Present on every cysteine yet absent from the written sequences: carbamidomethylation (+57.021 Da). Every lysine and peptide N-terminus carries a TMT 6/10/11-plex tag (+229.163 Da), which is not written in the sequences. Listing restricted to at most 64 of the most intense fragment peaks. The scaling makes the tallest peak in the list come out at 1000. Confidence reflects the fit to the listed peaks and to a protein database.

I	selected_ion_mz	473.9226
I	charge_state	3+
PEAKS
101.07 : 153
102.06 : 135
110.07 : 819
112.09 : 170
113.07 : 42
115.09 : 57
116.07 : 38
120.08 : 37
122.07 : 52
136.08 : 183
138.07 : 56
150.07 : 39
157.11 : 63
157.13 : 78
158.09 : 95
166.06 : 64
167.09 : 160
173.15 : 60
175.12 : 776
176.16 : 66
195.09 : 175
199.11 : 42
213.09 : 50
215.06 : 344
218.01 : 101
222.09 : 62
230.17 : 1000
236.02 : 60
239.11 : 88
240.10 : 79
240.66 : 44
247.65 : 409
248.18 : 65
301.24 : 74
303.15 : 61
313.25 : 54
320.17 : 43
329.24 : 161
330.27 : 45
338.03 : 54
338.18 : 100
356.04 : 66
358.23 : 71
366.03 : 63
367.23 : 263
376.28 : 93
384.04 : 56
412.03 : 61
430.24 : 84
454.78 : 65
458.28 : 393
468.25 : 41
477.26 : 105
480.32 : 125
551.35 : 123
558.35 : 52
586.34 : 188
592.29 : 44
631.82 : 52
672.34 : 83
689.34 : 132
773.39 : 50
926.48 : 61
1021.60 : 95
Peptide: VEQQPDYRR
Certainty: 0.98
Theoretical neutral mass: 1418.7469 Da
Mass error: -0.7 ppm
Explained intensity: 49%
Backbone bonds with an ion: 5 of 8
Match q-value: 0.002
Protein match: Afadin (AFDN, P55196)
Position in protein: 578-586
Taxon: Homo sapiens
Measured neutral mass: 1418.746 Da
Ion assignments: immonium Q 101.07, immonium E 102.06, immonium R-17 112.09, immonium Y 136.08, y1-18 157.11, y1-17 158.09, y1 175.12, whole tag 230.17, y3^2+ 247.65, a1 301.24, b1 329.24, b2 458.28, precursor-17^3+ 468.25, y3-17 477.26, a3 558.35, b3 586.34, y4-17 592.29, y5-17 689.34, b6 926.48

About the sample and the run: Sample organism: Homo sapiens. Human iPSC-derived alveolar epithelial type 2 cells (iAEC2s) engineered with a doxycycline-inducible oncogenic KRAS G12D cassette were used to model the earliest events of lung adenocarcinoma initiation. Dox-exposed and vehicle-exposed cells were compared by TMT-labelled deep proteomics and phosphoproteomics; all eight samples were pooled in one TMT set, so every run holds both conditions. Experimental condition: strain: iPSC line with NKX2-1 GFP and SFTPC tdTomato reporters; material: iPSC-derived alveolar epithelial type 2 cells; genotype: doxycycline-inducible KRAS G12D in AAVS1; extract: whole proteome; tmt mix: doxycycline vs vehicle. enzyme=trypsin. Mass spectrometer used: Q Exactive HF-X. Multiply charged fragments may be listed at their singly charged m/z, since the data were charge-deconvoluted.